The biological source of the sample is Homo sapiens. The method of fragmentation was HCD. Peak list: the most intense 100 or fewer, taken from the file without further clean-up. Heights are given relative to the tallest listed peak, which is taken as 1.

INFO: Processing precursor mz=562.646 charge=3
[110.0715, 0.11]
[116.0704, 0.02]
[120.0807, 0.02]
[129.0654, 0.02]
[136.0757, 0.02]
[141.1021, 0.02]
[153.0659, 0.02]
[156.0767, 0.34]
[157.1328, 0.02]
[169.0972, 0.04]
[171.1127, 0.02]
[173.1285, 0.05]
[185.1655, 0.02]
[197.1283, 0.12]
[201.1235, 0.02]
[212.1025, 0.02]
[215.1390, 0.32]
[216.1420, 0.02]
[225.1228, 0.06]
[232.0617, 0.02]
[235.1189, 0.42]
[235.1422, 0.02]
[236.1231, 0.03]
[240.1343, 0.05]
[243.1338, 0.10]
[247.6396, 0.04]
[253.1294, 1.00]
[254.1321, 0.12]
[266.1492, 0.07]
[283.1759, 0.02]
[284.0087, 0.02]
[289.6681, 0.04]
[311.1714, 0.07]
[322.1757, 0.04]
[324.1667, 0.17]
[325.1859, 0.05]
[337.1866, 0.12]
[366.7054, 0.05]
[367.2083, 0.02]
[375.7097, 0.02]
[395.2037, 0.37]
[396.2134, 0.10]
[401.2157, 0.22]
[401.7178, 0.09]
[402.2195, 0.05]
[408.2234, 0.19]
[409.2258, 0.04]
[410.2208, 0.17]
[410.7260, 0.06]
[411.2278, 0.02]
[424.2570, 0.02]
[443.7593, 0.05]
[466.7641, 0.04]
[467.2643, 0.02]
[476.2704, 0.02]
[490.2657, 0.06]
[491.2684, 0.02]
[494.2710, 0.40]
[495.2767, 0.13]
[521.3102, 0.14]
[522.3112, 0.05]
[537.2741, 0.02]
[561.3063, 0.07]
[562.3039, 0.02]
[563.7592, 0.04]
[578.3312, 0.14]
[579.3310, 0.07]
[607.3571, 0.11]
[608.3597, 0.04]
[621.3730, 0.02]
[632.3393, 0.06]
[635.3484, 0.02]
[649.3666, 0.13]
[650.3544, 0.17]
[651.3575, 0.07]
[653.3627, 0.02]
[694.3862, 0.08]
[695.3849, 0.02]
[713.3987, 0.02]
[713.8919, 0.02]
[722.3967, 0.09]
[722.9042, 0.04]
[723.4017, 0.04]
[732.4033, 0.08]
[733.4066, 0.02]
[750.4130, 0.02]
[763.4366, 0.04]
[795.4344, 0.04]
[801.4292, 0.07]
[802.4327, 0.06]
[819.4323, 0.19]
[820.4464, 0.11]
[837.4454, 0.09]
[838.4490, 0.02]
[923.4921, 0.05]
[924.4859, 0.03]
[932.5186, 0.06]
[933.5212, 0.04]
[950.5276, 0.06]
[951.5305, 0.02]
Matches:
- ELPPAAAIGATSLVAAPH [99%]
Modifications: none
Elemental formula: C76H124N20O23
Monoisotopic mass: 1684.9148 Da
Matched intensity: 68%
Protein: GTPase-activating protein and VPS9 domain-containing protein 1 (GAPVD1, Q14C86)
Position in protein: 928-945
Organism: Homo sapiens
Order not fixed by the main ion series: E1-L2, P3-A7
Labelled peaks:
253.1294	y2
235.1189	y2-H2O
494.2710	y5
395.2037	y4
156.0767	y1
215.1390	a2
408.2234	int PPAAA
650.3544	b7
324.1667	y3
521.3102	int PPAAAI
495.2767	y5 M+1
337.1866	int PPAA
254.1321	y2 M+1
110.0715	immonium H
820.4464	b9
607.3571	y6
243.1338	b2
722.3967	y16^2
694.3862	y7
266.1492	int PPA
651.3575	b7 M+1
311.1714	int PAAA
225.1228	b2-H2O
632.3393	b7-H2O
490.2657	b5-H2O
173.1285	int SL-CO
923.4921	y10
522.3112	int PPAAAI M+1
240.1343	int PAA
608.3597	y6 M+1
322.1757	b3-H2O
763.4366	b8
723.4017	y16^2 M+2
247.6396	y5^2
409.2258	int PPAAA M+1
722.9042	y16^2 M+1
795.4344	y8
169.0972	int PA
236.1231	y2-H2O M+1
129.0654	int GA
424.2570	int PAAAI
201.1235	int SL
695.3849	y7 M+1
141.1021	int PA-CO
171.1127	int IG
216.1420	a2 M+1
713.3987	y16-H2O^2
491.2684	b5-H2O M+1